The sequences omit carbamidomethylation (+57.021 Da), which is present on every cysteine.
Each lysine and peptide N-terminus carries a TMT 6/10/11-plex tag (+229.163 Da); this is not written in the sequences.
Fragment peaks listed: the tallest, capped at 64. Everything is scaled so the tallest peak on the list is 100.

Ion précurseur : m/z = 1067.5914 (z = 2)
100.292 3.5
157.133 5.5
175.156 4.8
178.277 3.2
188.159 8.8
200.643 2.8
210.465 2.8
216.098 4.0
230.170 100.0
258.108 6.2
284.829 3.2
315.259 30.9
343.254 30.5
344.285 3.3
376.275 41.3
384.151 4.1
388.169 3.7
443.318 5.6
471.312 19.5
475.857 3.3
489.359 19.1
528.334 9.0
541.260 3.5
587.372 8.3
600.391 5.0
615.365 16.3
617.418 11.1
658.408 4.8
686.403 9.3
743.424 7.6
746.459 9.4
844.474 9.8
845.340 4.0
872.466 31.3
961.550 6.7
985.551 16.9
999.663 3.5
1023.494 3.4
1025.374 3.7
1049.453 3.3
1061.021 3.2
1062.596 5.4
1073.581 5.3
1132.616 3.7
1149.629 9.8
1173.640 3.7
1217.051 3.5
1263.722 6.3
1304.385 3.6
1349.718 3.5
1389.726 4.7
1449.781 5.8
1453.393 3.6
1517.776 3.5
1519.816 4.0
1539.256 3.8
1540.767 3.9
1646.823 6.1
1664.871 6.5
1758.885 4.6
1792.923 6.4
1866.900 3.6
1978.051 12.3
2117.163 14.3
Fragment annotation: 216.10 internal SQ | 230.17 cleaved tag | 258.11 internal QE | 315.26 a1 | 343.25 b1 | 376.28 y1 | 443.32 a2 | 471.31 b2 | 489.36 y2 | 528.33 b3 | 587.37 a4 | 600.39 y3-NH3 | 615.37 b4 | 617.42 y3 | 658.41 a5 | 686.40 b5 | 743.42 b6 | 746.46 y4 | 844.47 a7 | 872.47 b7 | 961.55 y6 | 985.55 b8 | 1062.60 y7 | 1149.63 y8 | 1173.64 b10 | 1519.82 y12
Ranking:
* IQGSAGEISTSQEQLK [confident]
Mods: only the fixed ones; Chemical formula: C85[13C]8H158N22[15N]2O32; Theoretical neutral mass: 2133.1683 Da; Precursor error: -0.0 ppm; Intensity explained: 70%; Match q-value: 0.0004; Species: Mus musculus

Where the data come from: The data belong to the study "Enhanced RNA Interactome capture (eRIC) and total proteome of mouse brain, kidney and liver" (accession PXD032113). The sample comes from Mus musculus. The sample: strain: C57BL/6J; genotype: wild type. Proteins were proteolysed with trypsin. The mass spectrometer was Orbitrap Fusion Lumos.